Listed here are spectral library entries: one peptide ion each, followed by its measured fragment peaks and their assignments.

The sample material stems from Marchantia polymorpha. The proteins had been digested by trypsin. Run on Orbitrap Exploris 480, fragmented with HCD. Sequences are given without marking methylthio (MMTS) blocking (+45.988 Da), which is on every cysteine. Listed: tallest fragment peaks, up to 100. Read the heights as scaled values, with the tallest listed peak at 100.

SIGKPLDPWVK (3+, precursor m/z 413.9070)
[120.081,6]|[125.071,1]|[127.087,1]|[128.107,8]
[129.102,78] (y1-18)|[130.065,3]|[130.086,6] (y1-17)|[131.070,4]
[132.081,2]|[136.076,3]|[139.086,2]|[141.102,3]
[143.118,2] (IG-28 internal)|[147.113,10] (y1)|[149.081,2]|[155.081,2]
[155.118,2]|[157.134,1]|[159.092,7] (Imm-W)|[169.097,6]
[170.060,2]|[171.112,1] (IG internal)|[173.128,100] (a2)|[175.119,2]
[183.112,1] (b2-18)|[183.149,8] (PL-28 internal)|[185.165,3]|[186.124,22] (GK internal)
[201.123,8] (b2)|[211.144,4] (PL internal)|[228.169,2] (y2-18)|[229.119,1] (LD internal)
[238.118,1]|[246.181,8] (y2)|[254.150,1]|[256.144,4] (PW-28 internal)
[265.161,2] (y4^2)|[266.150,1]|[284.139,13] (PW internal)|[294.191,1]
[322.188,1]|[326.171,14] (PLD internal)|[368.265,2]|[383.208,8] (PWV internal)
[386.656,1]|[399.167,3] (DPW internal)|[401.216,1]|[423.225,1] (PLDP internal)
[427.741,20] (y7^2)|[432.260,4] (y3)|[439.177,5]|[442.274,1]
[451.232,1]|[452.204,2]|[463.181,1]|[472.718,1]
[486.713,1]|[494.263,1]|[495.719,5]|[498.232,1] (DPWV internal)
[511.288,4]|[513.674,5]|[529.312,40] (y4)|[529.363,2]
[534.267,3]|[570.218,6]|[581.308,3]|[598.266,3]
[606.367,2]|[609.301,4] (PLDPW internal)|[644.341,8] (y5)|[649.293,6]
[680.402,3]|[708.371,6] (PLDPWV internal)|[713.292,6]|[757.423,6] (y6)
[794.421,1]|[854.371,2]|[854.476,31] (y7)
Estimated probability: 0.99

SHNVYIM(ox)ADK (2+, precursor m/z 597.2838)
[122.071,2]|[129.102,22] (y1-18)|[130.086,12] (y1-17)|[136.076,6] (Imm-Y)
[143.081,3]|[147.113,18] (y1)|[152.082,7]|[157.186,2]
[166.061,10]|[167.093,7]|[178.061,2]|[179.093,6]
[180.076,4]|[185.164,3]|[186.123,4] (NV-28 internal)|[187.108,3]
[195.088,11]|[197.103,22] (a2)|[207.088,9] (b2-18)|[208.072,21]
[213.160,2]|[214.118,4] (NV internal)|[219.079,5] (M(ox)A internal)|[224.115,3] (HN-28 internal)
[225.084,4]|[225.098,100] (b2)|[225.112,3]|[244.164,2]
[252.109,3] (HN internal)|[261.125,3] (IM(ox) internal)|[262.140,12] (y2)|[263.138,2] (VY internal)
[277.154,3] (YI internal)|[280.104,3]|[321.131,5] (b3-18)|[322.114,2] (b3-17)
[333.176,12] (y3)|[334.106,4] (M(ox)AD internal)|[339.141,21] (b3)|[374.178,2]
[377.181,12] (NVY internal)|[379.170,3]|[383.190,2]|[410.214,5] (a4)
[416.213,15] (y4-64)|[424.189,4] (YIM(ox) internal)|[431.198,2] (b7^2)|[438.209,16] (b4)
[441.226,3]|[447.190,3] (IM(ox)AD internal)|[480.213,12] (y4)|[490.266,4] (NVYI internal)
[521.770,6] (y9-64^2)|[527.253,3]|[529.296,7] (y5-64)|[538.759,3]
[553.767,8] (y9^2)|[559.255,2]|[564.796,2]|[565.284,9] (p-64^2)
[570.767,2]|[573.276,3] (a5)|[583.259,2] (b5-18)|[592.822,2]
[593.298,6] (y5)|[601.271,14] (b5)|[692.359,14] (y6-64)|[714.356,7] (b6)
[756.359,11] (y6)|[791.427,11] (y7-64)|[855.430,12] (y7)|[865.414,2]
[888.449,3]|[905.472,29] (y8-64)|[905.574,3]|[969.470,21] (y8)
[979.446,2]|[1184.637,3]
Estimated probability: 0.99

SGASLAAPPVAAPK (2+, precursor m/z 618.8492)
[129.102,3] (y1-18)|[131.070,2]|[131.081,1] (AS-28 internal)|[141.102,2] (AP-28 internal)
[145.061,19] (b2)|[147.113,3] (y1)|[157.133,1] (LA-28 internal)|[159.076,4] (AS internal)
[169.097,3] (AP internal)|[171.076,7]|[173.128,8] (SL-28 internal)|[175.118,2]
[185.128,4] (LA internal)|[195.113,1] (PP internal)|[198.087,5] (b3-18)|[201.123,9] (SL internal)
[212.139,2]|[213.123,3]|[216.097,23] (b3)|[226.154,3] (y2-18)
[227.139,3] (y2-17)|[230.113,1]|[240.098,2]|[240.134,3] (AAP internal)
[242.113,2]|[244.165,15] (y2)|[254.149,5] (ASL-18 internal)|[257.124,2]
[258.108,4]|[259.139,2]|[264.134,3]|[266.149,2] (APP internal)
[266.186,2]|[267.108,2]|[268.166,2] (PVA internal)|[270.145,1]
[272.160,6] (ASL internal)|[275.134,4] (a4)|[284.160,7]|[285.119,23] (b4-18)
[287.134,3]|[294.181,10] (PPV internal)|[298.176,2] (y3-17)|[303.129,13] (b4)
[309.155,4]|[311.135,3]|[311.170,3]|[311.207,2]
[315.202,8] (y3)|[325.186,2]|[327.165,6]|[329.145,2]
[329.182,1] (GASL internal)|[337.187,2] (AAPP internal)|[337.222,2]|[339.202,3] (PVAA internal)
[340.210,5] (y7^2)|[343.197,4] (ASLA internal)|[352.198,2]|[353.180,4]
[355.196,2]|[356.155,3]|[365.218,15] (APPV internal)|[370.208,8]
[371.190,4]|[374.167,2]|[380.192,9]|[382.208,2]
[386.239,9] (y4)|[388.218,6] (a5)|[398.203,14] (b5-18)|[400.219,1]
[408.260,7]|[416.213,5] (b5)|[424.217,4]|[427.194,3]
[436.254,38] (PPVAA internal)|[441.246,2]|[442.226,2]|[451.230,6]
[459.255,3] (a6)|[469.240,10] (b6-18)|[479.296,4]|[487.250,4] (b6)
[507.291,19]|[513.266,1]|[522.265,1]|[540.277,4] (b7-18)
[550.333,2]|[551.315,3]|[578.328,16]|[582.359,9] (y6)
[661.401,3]|[679.412,100] (y7)|[691.411,3]|[750.449,40] (y8)
[778.442,1]|[821.486,51] (y9)|[934.570,10] (y10)|[1021.601,5] (y11)
Estimated probability: 0.99

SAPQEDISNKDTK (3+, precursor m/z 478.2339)
[127.108,2]|[129.102,22] (y1-18)|[129.293,3]|[130.086,8] (y1-17)
[130.556,2]|[131.081,100] (a2)|[132.174,3]|[147.112,12] (y1)
[151.317,2]|[159.076,32] (b2)|[175.852,3]|[187.107,3]
[198.124,11] (PQ-28 internal)|[202.626,2]|[226.118,39] (PQ internal)|[230.150,7] (y2-18)
[243.145,3] (NK internal)|[248.160,61] (y2)|[253.777,2]|[313.151,4]
[331.474,3]|[355.161,10] (PQE internal)|[359.346,3]|[363.187,7] (y3)
[373.134,6] (QED internal)|[403.223,5] (y7^2)|[419.543,4]|[419.870,7]
[425.545,18] (y11^3)|[445.202,6] (SNKD internal)|[448.692,3]|[470.187,34] (PQED internal)
[491.281,5] (y4)|[505.234,3]|[505.726,6]|[514.237,23]
[554.892,3]|[558.289,6]|[565.253,4]|[571.275,5]
[573.767,5]|[580.283,12] (y10-18^2)|[580.776,17] (y10-17^2)|[583.271,9] (PQEDI internal)
[588.300,3] (y5-17)|[589.287,5] (y10^2)|[605.326,10] (y5)|[620.295,8]
[629.302,3] (y11-17^2)|[637.812,24] (y11^2)|[673.311,3]|[674.345,3] (y6-18)
[675.336,3] (y6-17)|[692.356,25] (y6)|[715.878,3]|[784.347,7]
[801.369,4]|[802.353,6]|[805.437,8] (y7)|[913.392,9]
[920.467,11] (y8)|[930.425,5]|[992.427,3]|[1027.470,4]
[1031.496,5] (y9-18)|[1049.507,17] (y9)|[1160.542,4] (y10-17)|[1161.549,4] (y10-17+i)
[1177.584,4]|[1376.660,3]
Estimated probability: 0.99

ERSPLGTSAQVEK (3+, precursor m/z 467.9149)
[127.086,12]|[129.102,17] (y1-18)|[130.086,11] (y1-17)|[131.081,6]
[141.102,18]|[147.112,22] (y1)|[157.097,2]|[157.108,2]
[159.076,6]|[161.092,4]|[169.097,17]|[171.076,2]
[175.119,3]|[186.112,4]|[186.123,100]|[187.109,2]
[196.355,2]|[197.092,2]|[198.109,2]|[200.103,5]
[201.123,2]|[212.618,35]|[214.082,3]|[214.118,15]
[217.117,3]|[221.623,25]|[227.624,3]|[230.112,3]
[232.092,3]|[235.621,4] (b4^2)|[240.134,5]|[243.133,2]
[254.113,2]|[256.129,2]|[258.144,13] (y2-18)|[259.103,2]
[269.124,4] (b2-17)|[274.139,2]|[276.154,16] (y2)|[278.165,5]
[285.155,2]|[287.135,6] (SAQ internal)|[303.165,3]|[313.150,10]
[323.135,2]|[331.160,10]|[345.187,4] (a3)|[348.195,2]
[355.171,15] (b3-18)|[369.188,2]|[373.182,15] (b3)|[375.224,7] (y3)
[382.704,2]|[383.198,2]|[383.699,2]|[389.239,8]
[390.242,9]|[391.713,3]|[396.703,3]|[401.208,3] (y8-18^2)
[405.710,3] (b8-18^2)|[415.227,11]|[417.255,2]|[420.220,3]
[426.234,2]|[427.193,2]|[440.222,3]|[445.199,2]
[445.246,3]|[449.739,2]|[450.230,8] (b9^2)|[458.746,3]
[485.271,3] (y4-18)|[486.252,3] (y4-17)|[489.309,3]|[503.282,6] (y4)
[526.261,3]|[541.272,3]|[555.324,9] (a5)|[574.321,9] (y5)
[576.341,5]|[583.319,15] (b5)|[605.270,3]|[612.343,4] (a6)
[632.325,2]|[640.339,16] (b6)|[661.350,14] (y6)|[663.374,6]
[702.383,2]|[719.392,21]|[720.394,59]|[723.377,3] (b7-18)
[741.387,2] (b7)|[757.181,2]|[762.397,3] (y7)|[783.404,3]
[801.408,9] (y8-18)|[810.410,2] (b8-18)|[819.422,7] (y8)|[829.446,12]
Estimated probability: 0.98